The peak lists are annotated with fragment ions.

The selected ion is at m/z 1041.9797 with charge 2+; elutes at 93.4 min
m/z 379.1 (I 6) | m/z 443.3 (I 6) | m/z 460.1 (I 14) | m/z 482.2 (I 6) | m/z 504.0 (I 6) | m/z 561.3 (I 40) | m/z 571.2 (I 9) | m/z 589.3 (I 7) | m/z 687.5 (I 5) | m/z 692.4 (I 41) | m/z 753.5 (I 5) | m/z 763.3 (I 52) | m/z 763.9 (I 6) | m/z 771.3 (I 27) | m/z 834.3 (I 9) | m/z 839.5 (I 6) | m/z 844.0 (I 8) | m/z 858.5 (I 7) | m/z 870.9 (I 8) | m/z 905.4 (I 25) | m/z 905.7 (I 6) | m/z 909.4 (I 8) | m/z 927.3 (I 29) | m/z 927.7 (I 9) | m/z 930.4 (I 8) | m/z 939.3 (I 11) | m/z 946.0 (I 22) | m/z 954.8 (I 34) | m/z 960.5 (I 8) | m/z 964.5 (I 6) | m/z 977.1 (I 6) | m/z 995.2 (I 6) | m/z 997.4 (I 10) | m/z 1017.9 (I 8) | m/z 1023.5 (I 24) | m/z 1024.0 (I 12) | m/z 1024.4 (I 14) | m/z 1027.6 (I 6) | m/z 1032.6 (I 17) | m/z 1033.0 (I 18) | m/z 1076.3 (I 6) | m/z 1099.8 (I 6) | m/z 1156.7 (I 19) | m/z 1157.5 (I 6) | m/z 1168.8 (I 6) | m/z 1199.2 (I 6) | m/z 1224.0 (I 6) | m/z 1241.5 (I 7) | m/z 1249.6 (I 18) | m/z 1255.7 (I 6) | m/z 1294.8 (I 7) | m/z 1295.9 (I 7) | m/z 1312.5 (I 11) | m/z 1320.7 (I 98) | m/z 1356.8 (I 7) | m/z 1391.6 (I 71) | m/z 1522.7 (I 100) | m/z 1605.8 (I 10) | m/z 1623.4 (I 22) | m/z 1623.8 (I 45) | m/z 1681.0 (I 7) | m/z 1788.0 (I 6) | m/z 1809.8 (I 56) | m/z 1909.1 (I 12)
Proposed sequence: not identified

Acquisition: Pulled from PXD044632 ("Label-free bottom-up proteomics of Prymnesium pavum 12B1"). The sample was sourced from Prymnesium parvum. Experimental condition: strain: 12B1; material: lyophilized cell pellet; extract: tryptic peptides (urea/SDS lysate). The peptides come from proteins digested with trypsin. Spectra from Orbitrap Fusion, fragmentation method CID. Expect fragment mass errors of up to 0.5 m/z.